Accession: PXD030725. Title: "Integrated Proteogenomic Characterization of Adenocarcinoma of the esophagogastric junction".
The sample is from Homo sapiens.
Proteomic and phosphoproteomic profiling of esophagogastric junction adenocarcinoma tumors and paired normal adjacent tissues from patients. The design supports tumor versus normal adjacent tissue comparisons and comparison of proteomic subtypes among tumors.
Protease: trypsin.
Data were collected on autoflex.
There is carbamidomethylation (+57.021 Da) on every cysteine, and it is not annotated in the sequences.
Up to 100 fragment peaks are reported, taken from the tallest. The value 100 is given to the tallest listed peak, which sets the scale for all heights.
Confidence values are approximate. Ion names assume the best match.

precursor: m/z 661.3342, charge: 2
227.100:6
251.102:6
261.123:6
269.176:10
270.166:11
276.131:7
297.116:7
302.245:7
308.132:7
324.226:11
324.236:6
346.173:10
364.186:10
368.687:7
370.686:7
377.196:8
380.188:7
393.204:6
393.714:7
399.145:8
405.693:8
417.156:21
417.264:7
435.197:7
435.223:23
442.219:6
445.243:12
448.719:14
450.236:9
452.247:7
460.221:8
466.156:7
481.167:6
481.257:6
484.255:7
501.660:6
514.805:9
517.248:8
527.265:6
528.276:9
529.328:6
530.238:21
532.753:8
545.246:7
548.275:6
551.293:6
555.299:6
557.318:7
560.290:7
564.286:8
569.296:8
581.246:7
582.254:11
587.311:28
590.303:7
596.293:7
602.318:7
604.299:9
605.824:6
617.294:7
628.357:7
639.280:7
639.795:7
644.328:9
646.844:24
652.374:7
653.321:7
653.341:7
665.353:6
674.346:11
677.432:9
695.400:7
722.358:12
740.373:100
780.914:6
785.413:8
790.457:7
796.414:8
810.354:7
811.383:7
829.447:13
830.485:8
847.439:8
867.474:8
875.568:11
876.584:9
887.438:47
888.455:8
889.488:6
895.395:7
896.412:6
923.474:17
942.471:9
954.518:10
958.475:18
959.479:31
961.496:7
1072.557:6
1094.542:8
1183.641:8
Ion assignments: 251.102 is b2; 324.226 is int(PLL); 346.173 is b3-18; 364.186 is b3; 370.686 is y6^2+; 399.145 is y3-18; 417.156 is y3; 435.223 is b4; 484.255 is int(PLLC); 530.238 is y4; 564.286 is b5-18; 722.358 is y6-18; 740.373 is y6; 887.438 is y7; 958.475 is y8
Proposed peptides:
1) YSIAFPLLCTH: very strong, 99%
PTMs: only the fixed ones; Monoisotopic mass: 1320.6536 Da; Explained intensity: 30%; Cleavages seen: 6 of 10; Protein match: Nck-associated protein 1 (NCKAP1, Q9Y2A7); Protein positions: 565-575; Organism: Homo sapiens; Neutral mass: 1320.654 Da; Termini: one end was not made by the enzyme; Order not shown by the fragments: Y1-S2, P6-L7, C9-H11